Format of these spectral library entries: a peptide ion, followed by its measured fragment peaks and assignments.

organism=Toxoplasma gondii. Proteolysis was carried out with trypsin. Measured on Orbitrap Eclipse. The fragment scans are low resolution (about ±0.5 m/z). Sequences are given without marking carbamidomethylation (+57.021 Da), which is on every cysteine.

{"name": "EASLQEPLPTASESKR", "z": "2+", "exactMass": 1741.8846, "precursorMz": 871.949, "peaks": {"173.17": [53, "a2"], "175.15": [81, "y1"], "201.10": [63, "b2"], "242.15": 51, "258.10": 102, "270.09": [139, "b3-H2O"], "288.10": [104, "b3"], "329.18": 62, "355.20": 50, "373.21": 48, "381.16": 47, "383.22": [102, "b4-H2O"], "400.23": 54, "401.27": [58, "b4"], "511.37": [69, "b5-H2O"], "529.28": [45, "b5"], "543.35": [91, "y10(2+)"], "599.01": [63, "y11-H2O(2+)"], "606.40": [49, "y5"], "640.41": [59, "b6-H2O"], "658.36": [61, "b6"], "745.33": 48, "763.06": [53, "y14-H2O(2+)"], "778.44": [51, "y7"], "839.66": 82, "841.72": 85, "854.52": 54, "856.74": 370, "857.45": [218, "y8-H2O"], "862.80": [81, "parent-H2O(2+)"], "863.55": 49, "875.54": [374, "y8"], "876.55": [141, "y8 M+1"], "970.63": [73, "y9-H2O"], "988.61": [64, "y9"], "1085.74": [999, "y10"], "1086.72": [447, "y10 M+1"], "1214.78": [304, "y11"], "1215.76": [113, "y11 M+1"], "1342.81": [134, "y12"]}}
ID confidence: confident, 99%

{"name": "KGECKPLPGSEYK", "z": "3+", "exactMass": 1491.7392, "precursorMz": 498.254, "peaks": {"115.07": 95, "129.15": [559, "y1-H2O"], "130.08": 134, "136.07": [127, "imm(Y)"], "147.15": [153, "y1"], "157.10": 147, "183.18": 193, "185.11": 94, "272.38": 101, "310.21": [260, "y2"], "311.28": 115, "340.83": [358, "y6(2+)"], "347.14": 94, "348.14": 163, "350.73": [135, "b6(2+)"], "363.30": 96, "371.14": 173, "384.85": 239, "393.32": 415, "407.30": [118, "b7(2+)"], "458.22": [101, "b4-NH3"], "475.14": [110, "b4"], "489.06": 132, "490.01": 93, "492.39": [177, "parent-H2O(3+)"], "493.12": 95, "513.39": 166, "534.31": 125, "583.38": [265, "y5"], "603.33": [365, "b5"], "609.41": 131, "662.40": [171, "y6-H2O"], "680.44": [999, "y6"], "681.46": [387, "y6 M+1"], "682.70": 190, "683.58": 117, "716.45": 102, "813.48": [166, "b7"], "890.59": [133, "y8"], "891.59": [95, "y8 M+1"]}}
ID confidence: confident, 99%

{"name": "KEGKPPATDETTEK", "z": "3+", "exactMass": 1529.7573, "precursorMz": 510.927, "peaks": {"129.15": [721, "y1-H2O"], "130.13": 125, "147.14": [111, "y1"], "186.12": 55, "228.24": 50, "240.18": [56, "b2-H2O"], "262.31": 50, "297.36": [60, "b3-H2O"], "389.40": 97, "397.99": 999, "443.35": [66, "b4"], "462.02": 126, "478.35": [68, "y4"], "479.53": 50, "496.57": [118, "y9(2+)"], "499.38": 142, "500.14": 72, "502.65": 110, "505.51": 840, "506.36": 52, "544.95": [444, "y10(2+)"], "545.85": 93, "568.92": [55, "b11-H2O(2+)"], "607.37": [58, "y5"], "637.61": 74, "638.47": 83, "693.07": [157, "b13(2+) or y13-H2O(2+)"], "694.03": 51, "702.10": [144, "y13(2+)"], "722.40": [64, "y6"], "735.51": 52, "777.50": 72, "794.56": 261, "795.53": 113, "823.46": [117, "y7"], "894.46": [72, "y8"], "991.51": [102, "y9"], "992.56": [67, "y9 M+1"], "1088.66": [154, "y10"], "1089.62": [90, "y10 M+1"]}}
ID confidence: confident, 99%